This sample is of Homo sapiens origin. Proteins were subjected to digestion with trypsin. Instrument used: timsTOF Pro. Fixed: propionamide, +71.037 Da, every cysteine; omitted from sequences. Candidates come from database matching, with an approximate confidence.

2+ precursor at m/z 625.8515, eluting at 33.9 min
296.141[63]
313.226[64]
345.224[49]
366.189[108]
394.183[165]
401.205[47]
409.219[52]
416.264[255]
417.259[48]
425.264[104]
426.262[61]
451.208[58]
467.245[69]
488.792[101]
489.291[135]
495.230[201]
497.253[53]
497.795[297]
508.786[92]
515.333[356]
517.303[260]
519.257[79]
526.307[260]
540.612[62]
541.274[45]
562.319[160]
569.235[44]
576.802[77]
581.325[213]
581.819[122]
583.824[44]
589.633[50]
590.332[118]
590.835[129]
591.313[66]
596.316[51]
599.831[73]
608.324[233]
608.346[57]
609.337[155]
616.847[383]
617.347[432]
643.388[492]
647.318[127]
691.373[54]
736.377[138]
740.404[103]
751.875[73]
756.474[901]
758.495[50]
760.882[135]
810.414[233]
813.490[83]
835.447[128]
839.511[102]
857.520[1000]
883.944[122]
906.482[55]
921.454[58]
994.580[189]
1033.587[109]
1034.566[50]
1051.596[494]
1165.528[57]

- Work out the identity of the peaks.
  y_3 +GLR = 345.224, y_4 +A = 416.264, y_5 +V = 515.333, y_6 +Q = 643.388, y_7 +L = 756.474, y_8 +T = 857.520, y_9 +H = 994.580, y_9^2 = 497.795, y_10 +G = 1051.596, y_10^2 = 526.307, y_11^2 +Q = 590.332, b_4 = 394.183, b_5 +T = 495.230, b_6 +L = 608.324, b_7 +Q = 736.377, b_8 +V = 835.447, b_9 +A = 906.482, y_8-H2O = 839.511, y_9-H2O^2 = 488.792, y_10-H2O = 1033.587, y_10-NH3 = 1034.566, y_10-H2O^2 = 517.303, y_11-H2O^2 = 581.325, y_11-NH3^2 = 581.819, b_8-H2O^2 = 409.219, a_4 = 366.189, precursor-H2O^2 = 616.847, precursor-NH3^2 = 617.347, y_11^2 13C = 590.835

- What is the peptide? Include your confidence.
  AQGHTLQVAGLR (confidence 99%)